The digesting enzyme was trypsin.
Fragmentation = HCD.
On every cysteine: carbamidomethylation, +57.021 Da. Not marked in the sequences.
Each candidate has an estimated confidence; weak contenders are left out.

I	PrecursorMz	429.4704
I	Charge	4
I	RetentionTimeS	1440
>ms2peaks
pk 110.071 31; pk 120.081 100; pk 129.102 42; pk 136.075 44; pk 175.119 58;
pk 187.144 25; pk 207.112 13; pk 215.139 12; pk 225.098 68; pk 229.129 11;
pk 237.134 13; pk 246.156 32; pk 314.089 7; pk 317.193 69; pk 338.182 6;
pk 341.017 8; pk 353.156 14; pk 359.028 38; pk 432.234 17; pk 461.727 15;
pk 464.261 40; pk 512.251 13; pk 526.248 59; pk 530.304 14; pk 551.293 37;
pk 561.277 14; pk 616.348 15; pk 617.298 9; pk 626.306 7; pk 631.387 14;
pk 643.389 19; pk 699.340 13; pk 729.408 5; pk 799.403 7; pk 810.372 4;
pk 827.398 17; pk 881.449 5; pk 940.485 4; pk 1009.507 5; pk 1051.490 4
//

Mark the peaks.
[(110.071, "H immonium"), (120.081, "F immonium"), (175.119, "y1"), (225.098, "b2"), (229.129, "y2-NH3"), (246.156, "y2"), (317.193, "y3"), (353.156, "b3"), (461.727, "b8^2"), (464.261, "y4"), (526.248, "b9^2"), (551.293, "y5"), (617.298, "b11-H2O^2"), (626.306, "b11^2"), (1051.490, "b9")]

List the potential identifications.
SHQGLDRQELSFAAR
Conf.: 99%